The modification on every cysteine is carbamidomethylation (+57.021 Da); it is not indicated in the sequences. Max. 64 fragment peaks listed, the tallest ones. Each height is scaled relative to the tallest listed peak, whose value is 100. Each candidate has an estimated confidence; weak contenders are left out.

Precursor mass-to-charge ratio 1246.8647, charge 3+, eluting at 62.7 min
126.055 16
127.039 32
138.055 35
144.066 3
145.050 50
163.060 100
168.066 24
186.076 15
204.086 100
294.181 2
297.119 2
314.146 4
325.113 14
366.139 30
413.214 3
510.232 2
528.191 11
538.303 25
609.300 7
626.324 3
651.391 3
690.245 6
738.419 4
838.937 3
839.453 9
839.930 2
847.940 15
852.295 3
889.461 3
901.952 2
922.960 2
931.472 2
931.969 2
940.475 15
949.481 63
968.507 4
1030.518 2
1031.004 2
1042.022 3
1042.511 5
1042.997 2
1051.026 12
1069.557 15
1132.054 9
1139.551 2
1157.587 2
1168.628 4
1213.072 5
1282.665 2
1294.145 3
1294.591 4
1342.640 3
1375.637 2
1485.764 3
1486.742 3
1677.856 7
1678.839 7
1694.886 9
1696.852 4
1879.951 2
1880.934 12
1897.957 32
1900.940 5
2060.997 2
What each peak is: 204.09 = ox HexNAc, 949.48 = Y1++, 138.06 = ox HexNAc fragment, 1897.96 = Y1, 366.14 = ox HexHexNAc, 538.30 = y4, 168.07 = ox HexNAc-2H2O, 186.08 = ox HexNAc-H2O, 1069.56 = y9, 847.94 = Y0++, 1051.03 = Y2++, 528.19 = ox Hex2HexNAc, 839.45 = y7, 1132.05 = Y3++, 1694.89 = Y0, 609.30 = b6-NH3, 1213.07 = Y4++, 968.51 = y8, 314.15 = b3, 1168.63 = y10, 738.42 = y6, 413.21 = b4, 651.39 = y5, 626.32 = b6, 144.07 = ox HexNAc fragment, 294.18 = y2, 510.23 = b5-NH3, 1282.67 = y11, 1157.59 = b11, 297.12 = b3-NH3
Putative peptide: QGQVNVTETSLPFFK with an N-glycan of about 2044 Da, composition not settled, probability 0.90

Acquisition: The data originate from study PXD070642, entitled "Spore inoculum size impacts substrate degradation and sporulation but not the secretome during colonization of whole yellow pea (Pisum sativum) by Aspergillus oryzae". The study's record names Lathyrus oleraceus and Aspergillus oryzae RIB40. The digest was prepared with trypsin. Measurements were performed with Orbitrap Exploris 480 as the instrument.